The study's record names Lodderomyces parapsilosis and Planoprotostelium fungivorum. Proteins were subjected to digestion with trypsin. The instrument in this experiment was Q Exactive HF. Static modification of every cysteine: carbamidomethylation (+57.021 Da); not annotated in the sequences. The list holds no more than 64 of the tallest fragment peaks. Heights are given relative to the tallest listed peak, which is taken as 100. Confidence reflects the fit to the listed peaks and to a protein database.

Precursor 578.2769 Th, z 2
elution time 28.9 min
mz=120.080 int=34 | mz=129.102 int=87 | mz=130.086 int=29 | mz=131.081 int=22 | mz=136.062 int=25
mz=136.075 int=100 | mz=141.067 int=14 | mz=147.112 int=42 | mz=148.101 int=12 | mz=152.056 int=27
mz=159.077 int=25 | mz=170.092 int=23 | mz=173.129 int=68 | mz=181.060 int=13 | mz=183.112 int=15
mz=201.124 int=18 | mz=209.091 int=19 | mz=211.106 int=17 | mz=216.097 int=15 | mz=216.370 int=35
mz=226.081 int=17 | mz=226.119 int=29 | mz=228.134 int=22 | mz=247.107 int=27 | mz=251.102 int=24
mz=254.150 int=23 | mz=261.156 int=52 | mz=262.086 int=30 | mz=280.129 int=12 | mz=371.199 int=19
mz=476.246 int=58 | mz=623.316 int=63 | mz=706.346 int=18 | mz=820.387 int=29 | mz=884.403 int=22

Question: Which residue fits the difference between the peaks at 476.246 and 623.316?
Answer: A residue mass of 147.068, that of phenylalanine (F), matches the observed gap of 147.070.

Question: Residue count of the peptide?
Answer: Its length is 10 residues.

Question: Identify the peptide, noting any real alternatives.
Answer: ASLNM[Oxidation]FSQNK
Conf.: 99%
Other possibilities: none in contention

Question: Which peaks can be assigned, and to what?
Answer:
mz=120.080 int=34 imm(F) | mz=129.102 int=87 y1-18 | mz=130.086 int=29 y1-17 | mz=131.081 int=22 a2 | mz=136.062 int=25 unassigned
mz=136.075 int=100 unassigned | mz=141.067 int=14 b2-18 | mz=147.112 int=42 y1 | mz=148.101 int=12 unassigned | mz=152.056 int=27 unassigned
mz=159.077 int=25 b2 | mz=170.092 int=23 unassigned | mz=173.129 int=68 unassigned | mz=181.060 int=13 unassigned | mz=183.112 int=15 unassigned
mz=201.124 int=18 unassigned | mz=209.091 int=19 unassigned | mz=211.106 int=17 unassigned | mz=216.097 int=15 unassigned | mz=216.370 int=35 unassigned
mz=226.081 int=17 unassigned | mz=226.119 int=29 unassigned | mz=228.134 int=22 unassigned | mz=247.107 int=27 unassigned | mz=251.102 int=24 unassigned
mz=254.150 int=23 b3-18 | mz=261.156 int=52 y2 | mz=262.086 int=30 unassigned | mz=280.129 int=12 unassigned | mz=371.199 int=19 unassigned
mz=476.246 int=58 y4 | mz=623.316 int=63 y5 | mz=706.346 int=18 unassigned | mz=820.387 int=29 unassigned | mz=884.403 int=22 unassigned